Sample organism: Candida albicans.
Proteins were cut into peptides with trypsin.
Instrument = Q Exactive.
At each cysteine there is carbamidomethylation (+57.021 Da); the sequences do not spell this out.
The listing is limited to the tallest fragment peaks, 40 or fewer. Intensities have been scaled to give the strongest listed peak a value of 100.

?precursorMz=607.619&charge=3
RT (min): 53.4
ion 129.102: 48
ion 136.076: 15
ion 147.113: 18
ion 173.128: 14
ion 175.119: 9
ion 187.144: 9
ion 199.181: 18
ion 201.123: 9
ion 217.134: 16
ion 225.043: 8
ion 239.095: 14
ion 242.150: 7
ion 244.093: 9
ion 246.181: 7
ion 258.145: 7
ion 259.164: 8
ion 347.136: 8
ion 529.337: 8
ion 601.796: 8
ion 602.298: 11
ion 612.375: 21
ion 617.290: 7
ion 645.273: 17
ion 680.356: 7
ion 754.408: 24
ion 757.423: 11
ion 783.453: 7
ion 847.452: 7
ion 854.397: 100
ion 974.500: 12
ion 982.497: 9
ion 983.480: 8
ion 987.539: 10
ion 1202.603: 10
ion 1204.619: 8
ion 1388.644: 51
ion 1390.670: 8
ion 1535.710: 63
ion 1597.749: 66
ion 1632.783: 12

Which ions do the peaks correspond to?
- y1, 175.119
- y6, 854.397
- y7, 982.497
- y9^2+, 601.796
- y11, 1388.644
- y12, 1535.710
- y13, 1632.783
- a3, 258.145
- int GEG, 244.093
- Imm-Y, 136.076
- y9^2+ isotope, 602.298

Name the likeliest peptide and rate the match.
STPFGEGYKPQCFFR 99%

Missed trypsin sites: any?
Zero.

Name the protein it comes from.
Elongation factor Tu (TUF1, Q5ABC3), residues 347 to 361.

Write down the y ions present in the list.
y1, y6, y7, y9, y11, y12 and y13.